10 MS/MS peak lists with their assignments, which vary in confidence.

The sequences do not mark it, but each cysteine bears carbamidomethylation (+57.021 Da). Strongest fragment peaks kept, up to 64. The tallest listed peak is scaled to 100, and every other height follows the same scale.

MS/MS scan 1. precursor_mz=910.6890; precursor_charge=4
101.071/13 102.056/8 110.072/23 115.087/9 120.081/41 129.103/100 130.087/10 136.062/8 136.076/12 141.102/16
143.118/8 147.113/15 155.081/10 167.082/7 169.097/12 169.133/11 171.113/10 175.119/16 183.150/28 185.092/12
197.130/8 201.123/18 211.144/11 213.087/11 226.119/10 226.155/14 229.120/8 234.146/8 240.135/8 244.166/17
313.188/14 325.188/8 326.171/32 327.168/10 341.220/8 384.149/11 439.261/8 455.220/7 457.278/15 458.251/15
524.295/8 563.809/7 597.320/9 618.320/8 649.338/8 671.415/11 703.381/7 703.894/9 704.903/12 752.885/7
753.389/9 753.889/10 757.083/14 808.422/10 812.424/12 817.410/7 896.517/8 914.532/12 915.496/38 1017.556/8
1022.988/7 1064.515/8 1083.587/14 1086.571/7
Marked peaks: 147.113 = y1 +K | 244.166 = y2 +P | 1022.988 = b19^2+ | 129.103 = y1-H2O | 130.087 = y1-NH3 | 226.155 = y2-H2O | 313.188 = y3-H3PO4 | 1064.515 = b20-H2O^2+ | 102.056 = a1 | 101.071 = imm. Q | 110.072 = imm. H
Sequence: ERPQTPVQSVSEGHTPGEQTPIDELTTSPKS[Phospho]PK picked at isotope +2 [40%]; ERPQTPVQSVSEGHTPGEQT[Phospho]PIDELTTSPKSPK picked at isotope +2 [5%]; ERPQTPVQSVSEGHTPGEQTPIDELTTS[Phospho]PKSPK picked at isotope +2 [5%]
The doubt is over which residue is modified.
Precursor neutral mass: 3638.727 Da (M+2 peak)

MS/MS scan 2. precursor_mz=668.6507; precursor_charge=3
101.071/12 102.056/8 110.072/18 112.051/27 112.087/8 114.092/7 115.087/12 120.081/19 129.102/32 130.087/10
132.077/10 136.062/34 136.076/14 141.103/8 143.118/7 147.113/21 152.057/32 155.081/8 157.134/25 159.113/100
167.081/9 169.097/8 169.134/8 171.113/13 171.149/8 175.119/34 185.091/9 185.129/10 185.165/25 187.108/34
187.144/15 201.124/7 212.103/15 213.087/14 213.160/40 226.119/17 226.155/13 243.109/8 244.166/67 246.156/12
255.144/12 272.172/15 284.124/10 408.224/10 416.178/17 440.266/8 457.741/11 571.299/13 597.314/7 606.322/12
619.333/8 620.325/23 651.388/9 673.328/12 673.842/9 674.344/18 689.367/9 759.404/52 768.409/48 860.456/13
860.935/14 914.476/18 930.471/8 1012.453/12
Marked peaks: 175.119 = y1 +R | 272.172 = y2 +P | 440.266 = y4 +PA | 187.108 = b2 +SV | 255.144 = y2-NH3 | 597.314 = y11-H3PO4^2+ | 759.404 = y14-H3PO4^2+ | 169.097 = b2-H2O | 159.113 = a2 | 101.071 = imm. Q | 112.087 = imm. R-NH3
Sequence: SVSDPNLAQRPMTS[Phospho]PAPR [30%]; SVSDPNLAQRPMT[Phospho]SPAPR [25%]; SVS[Phospho]DPNLAQRPMTSPAPR [20%]; S[Phospho]VSDPNLAQRPMTSPAPR [5%]
The doubt is over which residue is modified.
Precursor neutral mass: 2002.930 Da

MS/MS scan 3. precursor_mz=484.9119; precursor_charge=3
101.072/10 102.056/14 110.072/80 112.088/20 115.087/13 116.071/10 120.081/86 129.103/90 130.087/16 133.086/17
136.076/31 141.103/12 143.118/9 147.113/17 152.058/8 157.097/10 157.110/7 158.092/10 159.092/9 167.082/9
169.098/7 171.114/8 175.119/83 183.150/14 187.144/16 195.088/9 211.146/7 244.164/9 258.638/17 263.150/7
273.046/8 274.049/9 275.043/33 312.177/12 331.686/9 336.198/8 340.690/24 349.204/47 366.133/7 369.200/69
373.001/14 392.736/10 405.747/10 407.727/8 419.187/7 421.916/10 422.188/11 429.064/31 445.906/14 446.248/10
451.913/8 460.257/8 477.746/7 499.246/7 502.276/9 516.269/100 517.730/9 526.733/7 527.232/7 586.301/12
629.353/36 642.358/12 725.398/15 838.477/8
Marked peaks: 175.119 = y1 +R | 312.177 = y2 +H | 369.200 = y3 +G | 516.269 = y4 +F | 258.638 = y4^2+ | 629.353 = y5 +L | 129.103 = b2^2+ +KK | 157.110 = y1-H2O | 158.092 = y1-NH3 | 499.246 = y4-NH3 | 725.398 = b7-H3PO4 | 838.477 = b8-H3PO4 | 195.088 = GH internal | 102.056 = imm. E | 110.072 = imm. H | 112.088 = imm. R-NH3 | 120.081 = imm. F
Sequence: KKGNES[Phospho]VLFGHR picked at isotope +1 [99%]
Molecular formula: C60H99N20O20P
Protein: Phosphoserine phosphatase (NCU06554, Q1K8F2)
Protein's organism: Neurospora crassa
Precursor neutral mass: 1451.714 Da (M+1 peak)

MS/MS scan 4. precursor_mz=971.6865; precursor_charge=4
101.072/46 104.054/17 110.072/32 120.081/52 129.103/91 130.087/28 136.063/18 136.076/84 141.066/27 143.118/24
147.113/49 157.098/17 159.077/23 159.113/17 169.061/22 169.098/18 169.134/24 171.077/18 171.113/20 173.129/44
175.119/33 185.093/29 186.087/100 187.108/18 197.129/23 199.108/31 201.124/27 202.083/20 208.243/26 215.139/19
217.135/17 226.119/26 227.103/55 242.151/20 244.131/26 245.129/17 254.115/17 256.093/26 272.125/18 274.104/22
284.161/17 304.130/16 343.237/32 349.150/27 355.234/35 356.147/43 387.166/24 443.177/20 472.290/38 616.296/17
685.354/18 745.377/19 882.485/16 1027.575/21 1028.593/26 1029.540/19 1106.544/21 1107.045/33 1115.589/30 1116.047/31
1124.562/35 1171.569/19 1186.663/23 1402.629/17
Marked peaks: 147.113 = y1 +K | 745.377 = y7 | 1115.589 = y10 +TIR | 1186.663 = y11 +A | 1124.562 = y21^2+ | 186.087 = b2 +AN | 349.150 = b3 +Y | 129.103 = y1-H2O | 130.087 = y1-NH3 | 1116.047 = y21-NH3^2+ | 169.061 = b2-NH3 | 254.115 = AEA-H2O internal | 272.125 = AEA internal | 101.072 = imm. Q | 104.054 = imm. M | 110.072 = imm. H | 120.081 = imm. F | 136.076 = imm. Y
Sequence: ANYSTTS[Phospho]LESNMQQPFYAHGNSSTATIRPAEATEK picked at isotope +1 [15%]; ANYSTT[Phospho]SLESNMQQPFYAHGNSSTATIRPAEATEK picked at isotope +1 [10%]; ANYSTTSLES[Phospho]NMQQPFYAHGNSSTATIRPAEATEK picked at isotope +1 [10%]; ANYS[Phospho]TTSLESNMQQPFYAHGNSSTATIRPAEATEK picked at isotope +1 [10%]
The doubt is over which residue is modified.
Precursor neutral mass: 3882.717 Da (M+1 peak)

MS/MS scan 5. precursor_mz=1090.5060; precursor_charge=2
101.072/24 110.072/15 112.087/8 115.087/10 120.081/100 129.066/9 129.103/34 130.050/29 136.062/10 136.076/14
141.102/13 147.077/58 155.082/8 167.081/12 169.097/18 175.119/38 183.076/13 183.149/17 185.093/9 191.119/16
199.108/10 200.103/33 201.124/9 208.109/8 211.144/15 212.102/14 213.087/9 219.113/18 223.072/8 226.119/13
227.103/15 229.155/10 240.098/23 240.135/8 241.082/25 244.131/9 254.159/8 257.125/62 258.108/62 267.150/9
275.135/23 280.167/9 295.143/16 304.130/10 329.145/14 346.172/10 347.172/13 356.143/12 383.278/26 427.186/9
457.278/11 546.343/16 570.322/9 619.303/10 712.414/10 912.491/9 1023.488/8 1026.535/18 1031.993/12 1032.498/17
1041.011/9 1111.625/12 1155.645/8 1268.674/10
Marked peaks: 147.077 = y1 +Q | 275.135 = y2 +Q | 346.172 = y3 +A | 383.278 = b3 +LIR | 546.343 = b4 +Y | 619.303 = b10^2+ | 129.066 = y1-H2O | 130.050 = y1-NH3 | 257.125 = y2-H2O | 258.108 = y2-NH3 | 329.145 = y3-NH3 | 712.414 = b6-H3PO4 | 912.491 = b8-H3PO4 | 1026.535 = b9-H3PO4 | 570.322 = b10-H3PO4^2+ | 1268.674 = b11-H3PO4 | 347.172 = FAQ internal | 101.072 = imm. Q | 112.087 = imm. R-NH3 | 120.081 = imm. F | 136.076 = imm. Y
Sequence: LIRYPS[Phospho]AENLESSFFAQQ [99%]
Molecular formula: C95H143N24O33P
Protein: Mannose-1-phosphate guanyltransferase (NCU05937, Q7S2E1)
Protein's organism: Neurospora crassa
Precursor neutral mass: 2178.997 Da

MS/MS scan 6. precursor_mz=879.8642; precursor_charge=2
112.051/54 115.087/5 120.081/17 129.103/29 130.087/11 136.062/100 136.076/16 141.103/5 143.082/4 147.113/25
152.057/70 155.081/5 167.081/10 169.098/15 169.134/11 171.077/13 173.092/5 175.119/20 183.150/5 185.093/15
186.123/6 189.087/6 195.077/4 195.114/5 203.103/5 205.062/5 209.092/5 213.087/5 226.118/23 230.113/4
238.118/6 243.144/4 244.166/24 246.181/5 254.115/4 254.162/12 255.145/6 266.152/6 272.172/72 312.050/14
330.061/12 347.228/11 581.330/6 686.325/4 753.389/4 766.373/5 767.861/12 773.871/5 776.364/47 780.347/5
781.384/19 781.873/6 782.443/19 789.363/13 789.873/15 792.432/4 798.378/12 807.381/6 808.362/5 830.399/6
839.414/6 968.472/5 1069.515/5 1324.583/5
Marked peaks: 147.113 = y1 +K | 246.181 = y2 +V | 347.228 = y3 +T | 581.330 = y5 +SF | 753.389 = y7 +GD | 968.472 = y9 +TN | 1069.515 = y10 +T | 129.103 = y1-H2O | 130.087 = y1-NH3 | 120.081 = imm. F
Sequence: MTSTS[Phospho]TTTNGDSFTVK picked at isotope +1 [25%]; MTST[Phospho]STTTNGDSFTVK picked at isotope +1 [25%]; MTSTST[Phospho]TTNGDSFTVK picked at isotope +1 [10%]; MTS[Phospho]TSTTTNGDSFTVK picked at isotope +1 [10%]
The doubt is over which residue is modified.
Precursor neutral mass: 1757.714 Da (M+1 peak)

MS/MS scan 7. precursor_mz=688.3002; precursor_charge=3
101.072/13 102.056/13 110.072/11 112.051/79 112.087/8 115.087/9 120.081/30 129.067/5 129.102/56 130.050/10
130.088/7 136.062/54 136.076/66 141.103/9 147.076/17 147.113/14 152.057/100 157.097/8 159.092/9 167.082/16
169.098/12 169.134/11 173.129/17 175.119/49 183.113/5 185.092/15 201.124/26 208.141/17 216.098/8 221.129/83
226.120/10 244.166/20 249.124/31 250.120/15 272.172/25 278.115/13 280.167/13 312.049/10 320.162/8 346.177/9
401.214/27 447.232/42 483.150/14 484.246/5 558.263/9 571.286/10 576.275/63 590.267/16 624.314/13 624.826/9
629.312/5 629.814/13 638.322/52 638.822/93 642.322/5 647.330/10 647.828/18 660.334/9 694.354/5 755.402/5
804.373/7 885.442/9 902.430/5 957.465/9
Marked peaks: 175.119 = y1 +R | 447.232 = y4 +GNT | 576.275 = y5 +E | 201.124 = b2 +LS | 183.113 = b2-H2O | 346.177 = b3-H2O | 558.263 = b5-NH3 | 173.129 = a2 | 483.150 = LS[Phospho]SD internal | 102.056 = imm. E | 112.087 = imm. R-NH3 | 136.076 = imm. Y
Sequence: LSYNPSLS[Phospho]SDNDIEGNTR picked at isotope +1 [35%]; LSYNPSLSS[Phospho]DNDIEGNTR picked at isotope +1 [30%]; LSYNPS[Phospho]LSSDNDIEGNTR picked at isotope +1 [25%]
The doubt is over which residue is modified.
Protein: DDENN domain-containing protein (NCU01659, V5IPI7)
Protein's organism: Neurospora crassa
Precursor neutral mass: 2061.879 Da (M+1 peak)

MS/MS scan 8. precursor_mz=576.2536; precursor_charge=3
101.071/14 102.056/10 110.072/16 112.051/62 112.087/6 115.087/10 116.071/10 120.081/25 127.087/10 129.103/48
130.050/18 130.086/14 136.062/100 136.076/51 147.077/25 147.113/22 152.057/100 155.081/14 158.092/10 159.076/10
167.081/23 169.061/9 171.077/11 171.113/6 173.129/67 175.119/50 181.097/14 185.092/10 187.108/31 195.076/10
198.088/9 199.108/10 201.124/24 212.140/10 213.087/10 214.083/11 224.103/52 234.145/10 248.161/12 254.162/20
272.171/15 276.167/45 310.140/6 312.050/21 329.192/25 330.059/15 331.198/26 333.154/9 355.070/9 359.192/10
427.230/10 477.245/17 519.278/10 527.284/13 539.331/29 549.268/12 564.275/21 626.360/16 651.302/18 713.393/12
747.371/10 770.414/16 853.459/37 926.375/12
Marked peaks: 175.119 = y1 +R | 477.245 = y5 | 564.275 = y6 +S | 651.302 = y7 +S | 254.162 = b2 +RP | 158.092 = y1-NH3 | 112.087 = imm. R-NH3 | 136.076 = imm. Y
Sequence: RPTTTSSY[Phospho]TSSGSASR picked at isotope +1 [45%]
Precursor neutral mass: 1725.739 Da (M+1 peak)

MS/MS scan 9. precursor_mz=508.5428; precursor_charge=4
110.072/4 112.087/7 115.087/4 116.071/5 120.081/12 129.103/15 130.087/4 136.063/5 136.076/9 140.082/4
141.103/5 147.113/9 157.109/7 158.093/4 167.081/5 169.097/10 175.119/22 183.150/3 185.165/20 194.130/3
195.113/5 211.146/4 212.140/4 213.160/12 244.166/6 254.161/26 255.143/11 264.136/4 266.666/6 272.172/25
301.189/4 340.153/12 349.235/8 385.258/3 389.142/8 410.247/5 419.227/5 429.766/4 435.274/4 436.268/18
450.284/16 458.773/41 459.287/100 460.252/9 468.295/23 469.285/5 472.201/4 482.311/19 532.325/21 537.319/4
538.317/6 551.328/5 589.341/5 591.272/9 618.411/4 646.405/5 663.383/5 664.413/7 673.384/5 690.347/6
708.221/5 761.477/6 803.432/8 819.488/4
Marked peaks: 175.119 = y1 +R | 272.172 = y2 +P | 803.432 = y14^2+ | 213.160 = b2 +IV | 538.317 = b10^2+ | 157.109 = y1-H2O | 158.093 = y1-NH3 | 254.161 = y2-H2O | 255.143 = y2-NH3 | 185.165 = a2 | 112.087 = imm. R-NH3
Sequence: IVVLS[Phospho]VKKGAKPSSQRPR picked at isotope +1 [25%]; IVVLS[Phospho]VKKGAKPSSQ[Deamidated]RPR [15%]
Deamidation and a 13C precursor both add about 1 Da.
Precursor neutral mass: 2030.142 Da (M+1 peak)

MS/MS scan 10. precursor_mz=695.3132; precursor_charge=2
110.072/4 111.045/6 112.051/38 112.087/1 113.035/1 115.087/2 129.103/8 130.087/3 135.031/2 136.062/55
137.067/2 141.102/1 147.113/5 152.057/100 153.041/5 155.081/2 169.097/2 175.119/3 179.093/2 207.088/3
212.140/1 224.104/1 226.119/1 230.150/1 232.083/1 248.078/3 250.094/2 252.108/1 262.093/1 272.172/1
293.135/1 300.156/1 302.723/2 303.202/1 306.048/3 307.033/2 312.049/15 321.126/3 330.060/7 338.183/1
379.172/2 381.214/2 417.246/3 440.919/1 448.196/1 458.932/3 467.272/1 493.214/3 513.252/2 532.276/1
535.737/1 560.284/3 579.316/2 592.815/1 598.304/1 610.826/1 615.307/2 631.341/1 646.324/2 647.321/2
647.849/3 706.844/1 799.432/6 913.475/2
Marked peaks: 147.113 = y1 +K | 303.202 = y3 +GV | 417.246 = y4 +N | 532.276 = y5 +D | 631.341 = y6 +V | 799.432 = y8 +PA | 913.475 = y9 +N | 129.103 = y1-H2O | 130.087 = y1-NH3 | 560.284 = y11-H3PO4^2+ | 155.081 = b2-H2O | 379.172 = b4-H3PO4 | 493.214 = b5-H3PO4 | 646.324 = prec-H3PO4^2+ | 110.072 = imm. H
Sequence: TAS[Phospho]HNPAVDNGVK [70%]; T[Phospho]ASHNPAVDNGVK [20%]
The doubt is over which residue is modified.
Protein: Phosphoacetylglucosamine mutase (NCU07458, Q7SD48)
Protein's organism: Neurospora crassa
Precursor neutral mass: 1388.612 Da

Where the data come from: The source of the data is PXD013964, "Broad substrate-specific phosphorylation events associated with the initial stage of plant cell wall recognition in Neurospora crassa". The sample originates from Neurospora crassa. The peptides result from digestion with trypsin. Acquisition instrument: Q Exactive.